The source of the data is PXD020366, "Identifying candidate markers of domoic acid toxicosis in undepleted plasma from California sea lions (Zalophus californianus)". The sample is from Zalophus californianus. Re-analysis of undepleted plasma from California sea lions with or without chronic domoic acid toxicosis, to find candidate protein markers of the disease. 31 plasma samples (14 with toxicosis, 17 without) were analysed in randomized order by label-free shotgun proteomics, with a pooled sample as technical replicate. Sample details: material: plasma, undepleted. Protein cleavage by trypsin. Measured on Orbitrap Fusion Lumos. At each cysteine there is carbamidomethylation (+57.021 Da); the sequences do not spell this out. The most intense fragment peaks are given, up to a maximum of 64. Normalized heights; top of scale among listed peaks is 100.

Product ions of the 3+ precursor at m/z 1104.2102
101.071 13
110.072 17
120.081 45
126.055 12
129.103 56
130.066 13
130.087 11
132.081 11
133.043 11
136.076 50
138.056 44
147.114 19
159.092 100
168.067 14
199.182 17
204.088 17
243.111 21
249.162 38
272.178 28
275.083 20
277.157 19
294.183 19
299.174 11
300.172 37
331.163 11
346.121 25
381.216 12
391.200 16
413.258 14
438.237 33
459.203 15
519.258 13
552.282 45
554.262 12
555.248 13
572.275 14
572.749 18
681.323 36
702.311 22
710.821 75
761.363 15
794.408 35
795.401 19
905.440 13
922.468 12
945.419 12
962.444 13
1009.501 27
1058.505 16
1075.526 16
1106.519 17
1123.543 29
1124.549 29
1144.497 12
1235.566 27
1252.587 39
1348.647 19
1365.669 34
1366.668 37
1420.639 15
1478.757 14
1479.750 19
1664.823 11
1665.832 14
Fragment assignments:
101.071: Imm-Q
120.081: Imm-F
129.103: y1-H2O
130.087: y1-NH3
133.043: Imm-C(cam)
136.076: Imm-Y
147.114: y1
159.092: Imm-W
243.111: int(NQ)
249.162: a2
272.178: int(LW-CO)
275.083: int(CN)
277.157: b2
294.183: y2
299.174: int(NAL)
300.172: int(LW)
346.121: int(CNA)
381.216: y3
391.200: b3
413.258: int(LLW)
438.237: y4
459.203: int(ICNA)
519.258: b4
552.282: y5
681.323: y6
761.363: b6
794.408: y7
905.440: y8-NH3
922.468: y8
945.419: b8-NH3
962.444: b8
1009.501: y9
1058.505: b9-NH3
1075.526: b9
1106.519: y10-NH3
1123.543: y10
1124.549: y10 M+1
1252.587: y11
1348.647: y12-NH3
1365.669: y12
1366.668: y12 M+1
1420.639: b12
1478.757: y13
1479.750: y13 M+1
1664.823: y14
1665.832: y14 M+1
Ranking: {"YINQNQNSICNALLWLIENSQLENGSFK": "99%"}
Mods: only the fixed ones
Mass error: -0.0 ppm
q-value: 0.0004
Source protein: Complement C5 (C5, A0A6J2EZS2)
Position in protein: 1092-1119
Taxon: Zalophus californianus
Residues the ladder does not order: Y1-I2, N5-Q6, N7-S8, C10-A12